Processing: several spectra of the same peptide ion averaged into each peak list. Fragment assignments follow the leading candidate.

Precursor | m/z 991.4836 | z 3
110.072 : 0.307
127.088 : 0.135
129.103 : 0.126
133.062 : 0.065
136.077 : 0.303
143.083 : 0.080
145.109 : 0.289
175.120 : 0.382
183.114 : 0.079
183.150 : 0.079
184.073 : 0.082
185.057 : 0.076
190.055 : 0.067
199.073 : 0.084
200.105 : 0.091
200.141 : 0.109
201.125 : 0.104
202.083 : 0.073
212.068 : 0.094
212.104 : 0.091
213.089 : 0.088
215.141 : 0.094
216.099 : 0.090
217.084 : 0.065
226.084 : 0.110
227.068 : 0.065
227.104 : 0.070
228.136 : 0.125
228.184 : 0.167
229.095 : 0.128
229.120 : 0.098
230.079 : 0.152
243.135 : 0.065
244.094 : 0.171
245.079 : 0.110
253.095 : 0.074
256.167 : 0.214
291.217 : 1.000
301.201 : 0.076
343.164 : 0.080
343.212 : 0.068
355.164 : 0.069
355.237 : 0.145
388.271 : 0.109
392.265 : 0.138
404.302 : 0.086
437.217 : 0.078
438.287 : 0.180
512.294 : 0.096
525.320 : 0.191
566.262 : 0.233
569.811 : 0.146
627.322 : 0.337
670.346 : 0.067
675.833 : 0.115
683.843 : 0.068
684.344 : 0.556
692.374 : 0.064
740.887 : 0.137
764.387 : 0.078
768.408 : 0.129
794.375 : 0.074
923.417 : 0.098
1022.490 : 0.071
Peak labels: {"y1 +R": 175.12, "y3 +FD": 437.22, "y4 +E": 566.26, "y6 +ID": 794.38, "y7 +E": 923.42, "y8 +V": 1022.49, "b6²⁺": 512.29, "b7²⁺ +D": 569.81, "b8²⁺ +D": 627.32, "b9²⁺ +N": 684.34, "b10²⁺ +L": 740.89, "b9-NH3²⁺": 675.83, "DNL internal": 343.16, "imm. Y": 136.08, "intact tag": 145.11}
Peptide matches:
- (itraq4)-SYNK(itraq4)LEDDNLLENNVEIDEFDR, probability 0.99
Modified residues: an iTRAQ 4-plex tag on the N-terminus and an iTRAQ 4-plex tag on K4; Chemical formula: C122[13C]6H198N32[15N]2O47; Bond coverage: 11 of 21

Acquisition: Organism of origin: Plasmodium falciparum. Ion dissociation was performed by HCD.